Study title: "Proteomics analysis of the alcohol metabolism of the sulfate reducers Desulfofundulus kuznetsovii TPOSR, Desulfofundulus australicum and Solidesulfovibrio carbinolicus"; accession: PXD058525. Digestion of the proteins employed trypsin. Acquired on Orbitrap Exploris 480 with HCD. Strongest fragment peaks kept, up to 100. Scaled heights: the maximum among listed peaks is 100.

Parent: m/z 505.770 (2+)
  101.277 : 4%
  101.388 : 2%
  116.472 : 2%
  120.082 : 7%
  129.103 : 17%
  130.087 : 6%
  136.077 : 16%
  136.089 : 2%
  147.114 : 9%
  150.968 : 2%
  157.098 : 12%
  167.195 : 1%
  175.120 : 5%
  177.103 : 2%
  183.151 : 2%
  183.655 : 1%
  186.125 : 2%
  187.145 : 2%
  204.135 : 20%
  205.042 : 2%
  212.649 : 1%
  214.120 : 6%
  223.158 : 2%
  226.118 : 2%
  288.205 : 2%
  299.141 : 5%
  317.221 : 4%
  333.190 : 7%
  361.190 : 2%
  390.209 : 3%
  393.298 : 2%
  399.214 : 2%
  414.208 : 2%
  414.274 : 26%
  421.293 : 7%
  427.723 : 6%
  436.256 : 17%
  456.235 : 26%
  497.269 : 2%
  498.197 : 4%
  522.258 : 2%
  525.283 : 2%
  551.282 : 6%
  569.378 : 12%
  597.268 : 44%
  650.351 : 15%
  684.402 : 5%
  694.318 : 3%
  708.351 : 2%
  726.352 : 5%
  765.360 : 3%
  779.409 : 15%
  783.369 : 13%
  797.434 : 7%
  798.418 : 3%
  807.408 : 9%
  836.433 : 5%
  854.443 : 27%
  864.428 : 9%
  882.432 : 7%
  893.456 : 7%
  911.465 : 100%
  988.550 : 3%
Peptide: VGGFVDPLGK with a sodium ion in place of a proton (+21.982 Da); the site is not settled, probability 0.90
Measured neutral mass: 1009.525 Da
Peak annotations:
120.08  immonium F
129.10  a2
130.09  y1-NH3
147.11  y1
157.10  b2
186.13  a3
204.14  y2
214.12  b3
317.22  y3
361.19  b4
390.21  y7-H2O(2+)
399.21  y7(2+)
414.27  y4
427.72  y8(2+)
456.24  y9(2+)
551.28  y5
597.27  b6
650.35  y6
694.32  b7
779.41  y7-H2O
807.41  b8
836.43  y8-H2O
854.44  y8
864.43  b9
893.46  y9-H2O
911.47  y9